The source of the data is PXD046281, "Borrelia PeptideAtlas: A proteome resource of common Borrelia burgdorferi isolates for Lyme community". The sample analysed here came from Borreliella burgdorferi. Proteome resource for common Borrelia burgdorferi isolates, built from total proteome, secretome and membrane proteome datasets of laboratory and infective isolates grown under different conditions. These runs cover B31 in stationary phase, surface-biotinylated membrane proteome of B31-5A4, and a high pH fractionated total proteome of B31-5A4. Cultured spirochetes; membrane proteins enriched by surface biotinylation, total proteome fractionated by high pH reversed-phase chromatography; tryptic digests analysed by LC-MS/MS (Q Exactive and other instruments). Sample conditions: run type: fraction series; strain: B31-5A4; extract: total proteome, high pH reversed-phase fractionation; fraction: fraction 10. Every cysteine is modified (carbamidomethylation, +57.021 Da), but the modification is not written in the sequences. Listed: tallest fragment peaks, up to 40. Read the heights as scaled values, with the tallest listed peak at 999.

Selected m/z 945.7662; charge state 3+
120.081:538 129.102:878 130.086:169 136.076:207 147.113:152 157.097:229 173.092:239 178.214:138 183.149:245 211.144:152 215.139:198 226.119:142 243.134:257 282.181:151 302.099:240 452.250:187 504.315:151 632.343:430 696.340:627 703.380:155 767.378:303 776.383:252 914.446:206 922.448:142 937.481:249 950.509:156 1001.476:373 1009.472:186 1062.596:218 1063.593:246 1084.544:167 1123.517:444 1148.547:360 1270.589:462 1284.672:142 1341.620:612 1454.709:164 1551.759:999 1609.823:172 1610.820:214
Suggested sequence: unassigned
Observed mass: 2834.277 Da